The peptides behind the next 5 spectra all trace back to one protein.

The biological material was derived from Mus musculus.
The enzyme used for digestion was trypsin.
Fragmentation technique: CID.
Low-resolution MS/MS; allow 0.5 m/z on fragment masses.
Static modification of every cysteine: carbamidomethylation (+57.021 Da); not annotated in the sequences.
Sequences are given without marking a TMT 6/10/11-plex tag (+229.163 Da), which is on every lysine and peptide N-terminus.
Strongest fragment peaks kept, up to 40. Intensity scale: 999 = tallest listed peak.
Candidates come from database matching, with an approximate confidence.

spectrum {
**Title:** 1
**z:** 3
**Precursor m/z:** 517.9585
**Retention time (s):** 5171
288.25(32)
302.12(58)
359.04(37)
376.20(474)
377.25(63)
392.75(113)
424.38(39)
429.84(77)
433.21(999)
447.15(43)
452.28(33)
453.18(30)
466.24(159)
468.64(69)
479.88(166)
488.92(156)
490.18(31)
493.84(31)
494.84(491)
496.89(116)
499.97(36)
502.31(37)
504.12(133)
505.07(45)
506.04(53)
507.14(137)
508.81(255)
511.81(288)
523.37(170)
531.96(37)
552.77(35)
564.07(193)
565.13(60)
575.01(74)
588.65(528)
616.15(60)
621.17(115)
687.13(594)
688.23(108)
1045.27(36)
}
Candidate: TDVAAPFGGMK (prob. 99%)
Peak annotations: 376.20 y(1), 507.14 y(2), 564.07 y(3), 621.17 y(4), 433.21 y(6)(2+), 468.64 y(7)(2+), 504.12 y(8)(2+), 616.15 b(4), 687.13 b(5), 392.75 b(6)(2+), 466.24 b(7)(2+), 494.84 b(8)(2+), 1045.27 b(9), 523.37 b(9)(2+), 588.65 b(10)(2+), 359.04 y(1)-17, 490.18 y(2)-17, 511.81 p-18(3+), 377.25 y(1) isotope, 565.13 y(3) isotope, 688.23 b(5) isotope

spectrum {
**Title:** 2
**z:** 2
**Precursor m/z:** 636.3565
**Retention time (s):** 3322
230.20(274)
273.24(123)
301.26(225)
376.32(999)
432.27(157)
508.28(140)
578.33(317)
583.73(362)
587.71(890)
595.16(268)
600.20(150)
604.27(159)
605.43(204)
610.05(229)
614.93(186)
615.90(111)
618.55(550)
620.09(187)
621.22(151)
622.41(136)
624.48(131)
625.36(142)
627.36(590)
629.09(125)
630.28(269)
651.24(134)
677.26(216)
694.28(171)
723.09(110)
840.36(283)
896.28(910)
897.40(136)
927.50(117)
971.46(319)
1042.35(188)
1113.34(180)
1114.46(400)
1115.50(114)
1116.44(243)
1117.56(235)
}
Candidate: AMYVSDK (prob. 99%)
Peak annotations: 376.32 y(1), 578.33 y(3), 677.26 y(4), 840.36 y(5), 971.46 y(6), 301.26 b(1), 432.27 b(2), 595.16 b(3), 694.28 b(4), 896.28 b(6), 273.24 a(1), 627.36 p-18(2+), 897.40 b(6) isotope

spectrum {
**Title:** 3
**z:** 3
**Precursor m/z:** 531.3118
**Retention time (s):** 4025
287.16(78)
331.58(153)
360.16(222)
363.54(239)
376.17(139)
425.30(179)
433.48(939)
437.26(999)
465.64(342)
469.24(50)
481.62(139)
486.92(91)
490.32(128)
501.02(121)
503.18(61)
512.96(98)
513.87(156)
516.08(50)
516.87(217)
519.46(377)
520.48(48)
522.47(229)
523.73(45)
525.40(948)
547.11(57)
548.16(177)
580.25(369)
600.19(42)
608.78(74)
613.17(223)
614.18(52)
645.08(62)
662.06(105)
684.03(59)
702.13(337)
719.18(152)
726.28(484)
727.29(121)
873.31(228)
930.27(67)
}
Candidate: NGLVLFGNDGK (prob. 99%)
Peak annotations: 376.17 y(1), 548.16 y(3), 662.06 y(4), 331.58 y(4)(2+), 719.18 y(5), 360.16 y(5)(2+), 433.48 y(6)(2+), 490.32 y(7)(2+), 613.17 b(4), 726.28 b(5), 363.54 b(5)(2+), 873.31 b(6), 437.26 b(6)(2+), 930.27 b(7), 465.64 b(7)(2+), 522.47 b(8)(2+), 580.25 b(9)(2+), 608.78 b(10)(2+), 645.08 y(4)-17, 513.87 b(8)-18(2+), 481.62 y(7)-17(2+) or y(7)-18(2+), 525.40 p-18(3+), 614.18 b(4) isotope, 727.29 b(5) isotope

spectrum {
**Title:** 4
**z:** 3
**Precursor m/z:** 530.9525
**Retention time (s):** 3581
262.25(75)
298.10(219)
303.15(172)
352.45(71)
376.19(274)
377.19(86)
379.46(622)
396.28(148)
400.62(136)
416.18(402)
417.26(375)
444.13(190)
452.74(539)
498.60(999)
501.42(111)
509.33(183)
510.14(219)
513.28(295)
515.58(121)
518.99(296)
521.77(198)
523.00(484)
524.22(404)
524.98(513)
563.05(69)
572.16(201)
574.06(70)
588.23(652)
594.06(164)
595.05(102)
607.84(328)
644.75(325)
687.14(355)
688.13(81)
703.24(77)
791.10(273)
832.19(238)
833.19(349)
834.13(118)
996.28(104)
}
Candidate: FQNGDIDGVLQR (prob. 99%)
Peak annotations: 303.15 y(2), 416.18 y(3), 572.16 y(5), 687.14 y(6), 400.62 y(7)(2+), 607.84 y(11)(2+), 791.10 b(5), 396.28 b(5)(2+), 452.74 b(6)(2+), 510.14 b(7)(2+), 588.23 b(9)(2+), 644.75 b(10)(2+), 524.98 p-18(3+), 688.13 y(6) isotope

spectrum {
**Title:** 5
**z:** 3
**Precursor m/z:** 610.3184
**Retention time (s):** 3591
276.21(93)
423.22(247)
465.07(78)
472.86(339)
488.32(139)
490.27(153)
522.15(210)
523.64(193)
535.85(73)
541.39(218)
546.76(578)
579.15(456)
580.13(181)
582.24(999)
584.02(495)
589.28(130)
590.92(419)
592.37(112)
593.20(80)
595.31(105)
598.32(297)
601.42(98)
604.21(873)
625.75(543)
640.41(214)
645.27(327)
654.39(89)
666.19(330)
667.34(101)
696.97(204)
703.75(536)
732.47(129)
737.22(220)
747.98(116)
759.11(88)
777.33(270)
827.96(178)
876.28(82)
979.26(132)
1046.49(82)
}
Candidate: ANNTEYGLASGVFTR (prob. 99%)
Peak annotations: 423.22 y(3), 522.15 y(4), 579.15 y(5), 666.19 y(6), 737.22 y(7), 535.85 y(10)(2+), 759.11 b(5), 979.26 b(7), 490.27 b(7)(2+), 546.76 b(8)(2+), 582.24 b(9)(2+), 625.75 b(10)(2+), 654.39 b(11)(2+), 703.75 b(12)(2+), 777.33 b(13)(2+), 827.96 b(14)(2+), 645.27 b(11)-18(2+), 604.21 p-18(3+), 580.13 y(5) isotope, 667.34 y(6) isotope

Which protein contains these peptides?
Mitochondrial 10-formyltetrahydrofolate dehydrogenase (Aldh1l2, Q8K009).

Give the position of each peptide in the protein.
NGLVLFGNDGK (296-306), FQNGDIDGVLQR (836-847), ANNTEYGLASGVFTR (848-862), AMYVSDK (867-873), TDVAAPFGGMK (887-897).

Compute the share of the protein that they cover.
56/923 residues (6%).